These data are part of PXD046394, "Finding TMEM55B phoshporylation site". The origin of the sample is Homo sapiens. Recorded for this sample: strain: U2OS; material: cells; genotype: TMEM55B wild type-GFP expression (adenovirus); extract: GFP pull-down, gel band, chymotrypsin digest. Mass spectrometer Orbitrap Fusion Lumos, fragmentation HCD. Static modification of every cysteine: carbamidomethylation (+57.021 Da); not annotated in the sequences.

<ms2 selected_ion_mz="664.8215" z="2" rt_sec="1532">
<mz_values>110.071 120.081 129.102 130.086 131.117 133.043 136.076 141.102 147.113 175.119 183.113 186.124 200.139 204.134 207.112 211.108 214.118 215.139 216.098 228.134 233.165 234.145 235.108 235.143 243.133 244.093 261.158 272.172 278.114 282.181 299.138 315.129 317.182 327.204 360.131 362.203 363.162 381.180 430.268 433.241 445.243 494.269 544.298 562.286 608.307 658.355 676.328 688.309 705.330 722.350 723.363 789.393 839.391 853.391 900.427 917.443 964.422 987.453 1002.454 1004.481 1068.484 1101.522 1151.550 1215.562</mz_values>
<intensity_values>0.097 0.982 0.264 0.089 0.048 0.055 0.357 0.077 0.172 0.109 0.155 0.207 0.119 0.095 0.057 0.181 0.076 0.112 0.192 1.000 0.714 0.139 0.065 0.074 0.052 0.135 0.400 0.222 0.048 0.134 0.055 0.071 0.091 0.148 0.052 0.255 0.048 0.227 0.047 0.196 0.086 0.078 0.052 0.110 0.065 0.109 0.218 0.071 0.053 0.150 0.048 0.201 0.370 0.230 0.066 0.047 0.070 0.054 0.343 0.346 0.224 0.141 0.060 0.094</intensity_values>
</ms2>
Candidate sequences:
1) IFSQMNNIM(ox)SK (prob. 99%)
Formula: C56H93N15O18S2
Precursor error: +1.5 ppm
Explained intensity: 44%
Backbone bonds with an ion: 8 of 10
Protein: Dual E2 ubiquitin-conjugating enzyme/E3 ubiquitin-protein ligase BIRC6 (BIRC6, Q9NR09)
Taxon: Homo sapiens
Residues whose order the peaks leave open: I1-F2, S3-Q4
Interpreted peaks: 147.113 -> y1+, 234.145 -> y2+, 381.180 -> y3+, 494.269 -> y4+, 608.307 -> y5+, 722.350 -> y6+, 853.391 -> y7+, 1068.484 -> y9+, 261.158 -> b2+, 129.102 -> y1-H2O+, 130.086 -> y1-NH3+, 317.182 -> y3-CH4SO+, 430.268 -> y4-CH4SO+, 658.355 -> y6-CH4SO+, 705.330 -> y6-NH3+, 789.393 -> y7-CH4SO+, 964.422 -> y8-NH3+, 1004.481 -> y9-CH4SO+, 1151.550 -> y10-CH4SO+, 233.165 -> a2+, 360.131 -> int(MNN), 120.081 -> F immonium
Another precursor seems to contribute: INVYYNEATGGK (2+), giving 204.134 -> y2+, 228.134 -> b2+, 327.204 -> b3+, 362.203 -> y4+, 433.241 -> y5+, 562.286 -> y6+, 676.328 -> y7+, 839.391 -> y8+, 1002.454 -> y9+, 1101.522 -> y10+, 1215.562 -> y11+